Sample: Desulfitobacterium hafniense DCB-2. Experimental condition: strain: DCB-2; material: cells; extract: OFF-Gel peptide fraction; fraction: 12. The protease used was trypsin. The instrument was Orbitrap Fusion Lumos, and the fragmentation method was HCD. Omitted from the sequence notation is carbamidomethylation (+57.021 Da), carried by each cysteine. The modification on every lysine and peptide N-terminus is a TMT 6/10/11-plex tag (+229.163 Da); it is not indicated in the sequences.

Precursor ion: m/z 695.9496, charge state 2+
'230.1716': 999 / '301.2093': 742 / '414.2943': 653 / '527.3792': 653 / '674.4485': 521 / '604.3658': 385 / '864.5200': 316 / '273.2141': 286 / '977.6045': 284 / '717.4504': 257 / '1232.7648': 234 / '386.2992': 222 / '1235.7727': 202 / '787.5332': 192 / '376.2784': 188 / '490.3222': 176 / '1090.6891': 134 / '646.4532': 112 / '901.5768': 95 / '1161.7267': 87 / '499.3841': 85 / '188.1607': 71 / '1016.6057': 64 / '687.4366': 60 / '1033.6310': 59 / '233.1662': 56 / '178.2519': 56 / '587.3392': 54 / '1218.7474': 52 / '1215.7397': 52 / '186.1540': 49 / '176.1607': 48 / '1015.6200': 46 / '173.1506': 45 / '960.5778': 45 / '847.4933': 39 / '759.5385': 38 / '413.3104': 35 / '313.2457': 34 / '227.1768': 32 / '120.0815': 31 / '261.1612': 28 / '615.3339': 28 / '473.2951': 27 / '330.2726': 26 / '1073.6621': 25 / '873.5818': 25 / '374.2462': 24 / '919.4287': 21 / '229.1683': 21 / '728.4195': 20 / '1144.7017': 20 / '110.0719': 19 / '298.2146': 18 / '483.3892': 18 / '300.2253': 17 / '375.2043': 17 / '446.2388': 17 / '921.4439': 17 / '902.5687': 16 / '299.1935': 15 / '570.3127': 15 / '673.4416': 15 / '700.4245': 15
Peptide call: AILFINNK [99%]
Theoretical neutral mass: 1389.8750 Da
Mass error: +7.0 ppm
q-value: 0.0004
Protein match: Hydrogenase large subunit domain protein (Dhaf_0996, B8FYG9)
Protein positions: 109-116
Protein's organism: Desulfitobacterium hafniense
Assigned peaks:
- y1+, 376.2784
- y2+, 490.3222
- y3+, 604.3658
- y4+, 717.4504
- y5+, 864.5200
- y6+, 977.6045
- y7+, 1090.6891
- b1+, 301.2093
- b2+, 414.2943
- b3+, 527.3792
- b4+, 674.4485
- b5+, 787.5332
- b6+, 901.5768
- b7+, 1015.6200
- y2-NH3+, 473.2951
- y3-NH3+, 587.3392
- y4-NH3+, 700.4245
- y5-NH3+, 847.4933
- y6-NH3+, 960.5778
- y7-NH3+, 1073.6621
- a1+, 273.2141
- a2+, 386.2992
- a3+, 499.3841
- a4+, 646.4532
- a5+, 759.5385
- a6+, 873.5818
- precursor-NH3++, 687.4366
- int(IL), 227.1768
- int(LF-CO), 233.1662
- int(LF), 261.1612
- int(ILF), 374.2462
- int(FIN), 375.2043
- F immonium, 120.0815
- intact tag, 230.1716